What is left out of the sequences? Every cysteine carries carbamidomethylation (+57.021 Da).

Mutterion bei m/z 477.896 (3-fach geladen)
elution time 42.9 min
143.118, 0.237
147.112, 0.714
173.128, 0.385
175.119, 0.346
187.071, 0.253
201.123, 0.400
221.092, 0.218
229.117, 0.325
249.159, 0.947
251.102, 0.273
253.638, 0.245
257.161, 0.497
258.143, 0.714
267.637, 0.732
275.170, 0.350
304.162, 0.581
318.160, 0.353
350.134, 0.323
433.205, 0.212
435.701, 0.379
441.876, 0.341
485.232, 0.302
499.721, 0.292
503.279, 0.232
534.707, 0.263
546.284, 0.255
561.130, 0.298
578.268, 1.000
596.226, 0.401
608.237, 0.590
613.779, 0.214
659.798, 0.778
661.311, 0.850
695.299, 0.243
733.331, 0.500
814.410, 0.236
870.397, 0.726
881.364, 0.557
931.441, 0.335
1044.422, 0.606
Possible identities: {"IYGEVHDDLDQK": "99%"}
PTMs: none
Cleavages seen: 8 of 11
Source protein: Probable phospholipid-transporting ATPase IM (ATP8B4, Q8TF62)
Taxon: Homo sapiens
Precursor neutral mass: 1430.666 Da
Matched peaks:
- 147.11: y1 +K
- 275.17: y2 +Q
- 503.28: y4 +LD
- 733.33: y6 +DD
- 870.40: y7 +H
- 435.70: y7++
- 485.23: y8++ +V
- 578.27: y10++ +GE
- 659.80: y11++ +Y
- 257.16: y2-H2O
- 258.14: y2-NH3
- 249.16: a2
- 350.13: YGE internal

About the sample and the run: Organism of origin: Homo sapiens. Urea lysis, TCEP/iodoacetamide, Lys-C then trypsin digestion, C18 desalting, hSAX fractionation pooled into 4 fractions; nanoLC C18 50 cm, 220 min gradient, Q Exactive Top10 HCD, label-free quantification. Experimental condition: strain: NB4; material: cells; medium: RPMI-1640; method: label-free nanoLC-MS/MS, Q Exactive, Top10 HCD. The digestion used trypsin. Peptide fragmentation: HCD.